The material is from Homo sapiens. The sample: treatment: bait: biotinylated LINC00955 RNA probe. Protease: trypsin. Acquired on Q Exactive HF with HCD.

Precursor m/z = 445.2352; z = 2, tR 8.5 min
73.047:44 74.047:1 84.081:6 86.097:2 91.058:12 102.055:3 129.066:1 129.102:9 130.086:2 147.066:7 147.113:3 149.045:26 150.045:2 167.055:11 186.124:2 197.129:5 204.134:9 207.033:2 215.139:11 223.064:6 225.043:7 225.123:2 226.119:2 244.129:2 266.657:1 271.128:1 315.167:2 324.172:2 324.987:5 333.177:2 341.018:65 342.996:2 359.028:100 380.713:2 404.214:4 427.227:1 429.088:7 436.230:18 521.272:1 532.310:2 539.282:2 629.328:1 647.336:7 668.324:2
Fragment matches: 147.113 y1 +K | 204.134 y2 +G | 333.177 y3 +E | 404.214 y4 +A | 532.310 y5 +K | 266.657 y5++ | 647.336 y6 +D | 324.172 y6++ | 380.713 y7++ +I | 129.102 y1-H2O | 130.086 y1-NH3 | 186.124 y2-H2O | 315.167 y3-H2O | 629.328 y6-H2O | 225.123 b2-H2O | 539.282 b5-H2O | 668.324 b6-H2O | 102.055 a1 | 215.139 a2 | 436.230 prec-H2O++ | 84.081 imm K-NH3 | 86.097 imm L/I
Sequence: EIDKAEGK 99%
Modifications: none | Theoretical neutral mass: 888.4553 Da | Precursor error: +0.7 ppm | Share of listed intensity explained: 23% | Bond coverage: 7 of 7 | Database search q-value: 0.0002 | Protein's organism: Homo sapiens | Order not fixed by the main ion series: none